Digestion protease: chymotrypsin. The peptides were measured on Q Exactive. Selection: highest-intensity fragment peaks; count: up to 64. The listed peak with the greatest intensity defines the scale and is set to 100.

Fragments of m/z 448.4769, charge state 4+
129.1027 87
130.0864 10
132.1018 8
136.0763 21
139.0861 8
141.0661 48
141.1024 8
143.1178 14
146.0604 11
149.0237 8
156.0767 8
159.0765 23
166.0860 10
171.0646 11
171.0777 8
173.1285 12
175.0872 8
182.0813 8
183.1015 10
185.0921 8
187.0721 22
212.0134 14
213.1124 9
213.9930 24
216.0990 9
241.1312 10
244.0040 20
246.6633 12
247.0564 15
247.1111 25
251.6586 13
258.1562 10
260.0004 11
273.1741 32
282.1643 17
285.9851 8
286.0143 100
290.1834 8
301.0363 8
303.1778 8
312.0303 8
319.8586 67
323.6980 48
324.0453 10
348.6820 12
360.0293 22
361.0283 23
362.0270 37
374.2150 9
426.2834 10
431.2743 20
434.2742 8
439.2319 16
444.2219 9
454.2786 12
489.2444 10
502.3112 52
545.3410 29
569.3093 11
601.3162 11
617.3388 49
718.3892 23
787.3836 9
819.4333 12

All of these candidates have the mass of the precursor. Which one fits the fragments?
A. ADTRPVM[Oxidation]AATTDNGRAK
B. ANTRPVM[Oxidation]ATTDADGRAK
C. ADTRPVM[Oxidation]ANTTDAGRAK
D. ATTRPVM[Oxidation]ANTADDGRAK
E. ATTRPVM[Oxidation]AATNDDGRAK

ADTRPVM[Oxidation]ANTTDAGRAK, choice C. Compare the matched b and y ions: 4 for A, 3 for B, 9 for C, 2 for D and 2 for E.

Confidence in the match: almost certain, 99%
Annotated peaks:
y1-18: 129.1027
y1-17: 130.0864
a2: 159.0765
b2: 187.0721
y5(2+): 251.6586
y4: 431.2743
b4: 444.2219
y5: 502.3112
y6: 617.3388
y7: 718.3892
b7: 787.3836
y8: 819.4333